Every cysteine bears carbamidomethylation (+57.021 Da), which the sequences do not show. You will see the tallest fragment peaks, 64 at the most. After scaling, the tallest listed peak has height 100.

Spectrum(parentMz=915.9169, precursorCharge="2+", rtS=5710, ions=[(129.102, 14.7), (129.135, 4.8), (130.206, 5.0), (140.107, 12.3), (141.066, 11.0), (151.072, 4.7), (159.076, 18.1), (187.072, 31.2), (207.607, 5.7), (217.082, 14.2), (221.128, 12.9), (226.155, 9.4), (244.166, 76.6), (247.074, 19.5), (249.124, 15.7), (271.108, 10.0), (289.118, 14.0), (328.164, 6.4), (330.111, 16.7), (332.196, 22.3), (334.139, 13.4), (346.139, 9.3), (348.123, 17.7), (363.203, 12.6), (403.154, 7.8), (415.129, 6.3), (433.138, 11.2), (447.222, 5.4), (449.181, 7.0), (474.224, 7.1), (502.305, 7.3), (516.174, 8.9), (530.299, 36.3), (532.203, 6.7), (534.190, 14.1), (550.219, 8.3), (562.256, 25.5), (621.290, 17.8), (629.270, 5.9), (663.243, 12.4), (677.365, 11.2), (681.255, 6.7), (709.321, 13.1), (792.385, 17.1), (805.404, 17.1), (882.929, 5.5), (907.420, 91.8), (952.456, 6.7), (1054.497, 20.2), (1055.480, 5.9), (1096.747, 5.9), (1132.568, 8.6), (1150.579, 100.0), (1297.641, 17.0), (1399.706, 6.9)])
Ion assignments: y9 at 1150.579 | y2 at 244.166 | internal PTFK(prop) at 530.299 | b2 at 187.072 | internal FK(prop) at 332.196 | internal MD at 247.074 | a2 at 159.076 | y5 at 621.290 | internal MDT at 348.123 | y6 at 805.404 | y10 at 1297.641 | internal MDT-H2O at 330.111 | internal TF at 249.124 | y1-H2O at 129.102 | internal DT at 217.082 | b5 at 534.190 | internal TF-CO at 221.128 | b6-H2O at 663.243 | b4 at 433.138 | internal PTFK(prop)F at 677.365 | y2-H2O at 226.155 | b5-H2O at 516.174 | y9-H2O at 1132.568 | y4 at 474.224 | b6 at 681.255 | b4-H2O at 415.129 | internal K(prop)FD at 447.222
Putative peptide: GEMDTFPTFK(prop)FDDPK
Confidence: fairly confident
Mods: propionylation on K10 | Molecular formula: C84H119N17O27S | Theoretical neutral mass: 1829.8182 Da | Share of listed intensity explained: 61% | Backbone bonds with an ion: 8 of 14 | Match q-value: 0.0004 | Precursor neutral mass: 1829.819 Da

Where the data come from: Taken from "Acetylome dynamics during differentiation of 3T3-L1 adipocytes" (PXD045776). Sample source (organism): Mus musculus. Experimental condition: strain: 3T3-L1; material: differentiating adipocyte cells; extract: acetyl-lysine peptide immunoaffinity enrichment. The peptides result from digestion with trypsin. Instrument | Q Exactive HF.